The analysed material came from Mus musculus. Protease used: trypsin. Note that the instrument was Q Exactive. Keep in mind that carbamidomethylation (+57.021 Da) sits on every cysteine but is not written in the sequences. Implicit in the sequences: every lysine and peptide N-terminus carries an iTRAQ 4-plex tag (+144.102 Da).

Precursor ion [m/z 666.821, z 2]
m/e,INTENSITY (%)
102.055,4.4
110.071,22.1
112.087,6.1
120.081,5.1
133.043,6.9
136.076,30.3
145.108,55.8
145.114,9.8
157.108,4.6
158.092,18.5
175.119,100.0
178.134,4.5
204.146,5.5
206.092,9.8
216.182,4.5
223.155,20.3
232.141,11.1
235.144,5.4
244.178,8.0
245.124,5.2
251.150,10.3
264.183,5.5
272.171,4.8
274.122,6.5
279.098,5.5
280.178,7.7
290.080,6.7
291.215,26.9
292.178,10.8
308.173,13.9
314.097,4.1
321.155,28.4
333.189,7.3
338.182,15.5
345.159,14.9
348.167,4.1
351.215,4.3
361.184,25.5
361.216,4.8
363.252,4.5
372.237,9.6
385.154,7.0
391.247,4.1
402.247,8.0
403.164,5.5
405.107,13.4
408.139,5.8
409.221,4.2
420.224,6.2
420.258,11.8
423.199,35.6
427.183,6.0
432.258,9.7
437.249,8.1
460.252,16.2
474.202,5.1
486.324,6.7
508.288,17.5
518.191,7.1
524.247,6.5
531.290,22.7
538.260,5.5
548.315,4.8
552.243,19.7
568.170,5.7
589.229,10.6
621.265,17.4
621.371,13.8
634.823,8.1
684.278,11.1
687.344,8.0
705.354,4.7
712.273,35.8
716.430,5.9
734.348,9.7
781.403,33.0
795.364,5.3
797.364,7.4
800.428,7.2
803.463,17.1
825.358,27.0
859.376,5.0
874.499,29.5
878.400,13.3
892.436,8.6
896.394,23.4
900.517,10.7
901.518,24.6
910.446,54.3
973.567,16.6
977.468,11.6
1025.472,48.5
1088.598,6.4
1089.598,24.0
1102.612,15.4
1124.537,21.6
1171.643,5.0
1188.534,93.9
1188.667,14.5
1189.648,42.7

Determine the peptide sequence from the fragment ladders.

Neutral precursor mass: 1331.627 Da, from m/z 666.821 at charge 2+.

The y-ion series, read from the C-terminus, with a start of 19.018 (water plus a proton):
y1 175.119: +156.101 = R
y2 338.182: +163.063 = Y
y3 437.249: +99.067 = V
y4 508.288: +71.039 = A
y5 621.371: +113.083 = L/I
y6 781.403: +160.032 = C(+57.02)
y7 910.446: +129.043 = E
y8 1025.472: +115.026 = D
Step from the final y ion to the whole peptide (MH+): 307.16 = Y with the terminal +144.10

From the N-terminus, the b series, with one proton (1.007) as its origin:
b1 308.173: +307.166 = Y with the terminal +144.10
b2 423.199: +115.026 = D
b3 552.243: +129.044 = E
b4 712.273: +160.030 = C(+57.02)
b5 825.358: +113.085 = L/I
b6 896.394: +71.036 = A
Mass difference, last b ion to MH+ minus H2O: 418.23 = a gap (residues unknown)

The match is the peptide YDECLAVYR. Its calculated mass is 1331.630 Da. The ladders do not distinguish L from I.

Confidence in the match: 0.99
Fragment annotation:
102.055: immonium E
112.087: immonium R-NH3
133.043: immonium C(cam)
136.076: immonium Y
145.108: cleaved tag
157.108: y1-H2O
158.092: y1-NH3
175.119: y1
280.178: a1
308.173: b1
321.155: y2-NH3
338.182: y2
345.159: internal CLA
385.154: internal ECL-H2O
403.164: internal ECL
405.107: internal DEC
420.224: y3-NH3
423.199: b2
437.249: y3
474.202: internal ECLA
508.288: y4
518.191: internal DECL
524.247: a3
552.243: b3
621.371: y5
684.278: a4
712.273: b4
781.403: y6
797.364: a5
825.358: b5
892.436: y7-H2O
896.394: b6
910.446: y7
1025.472: y8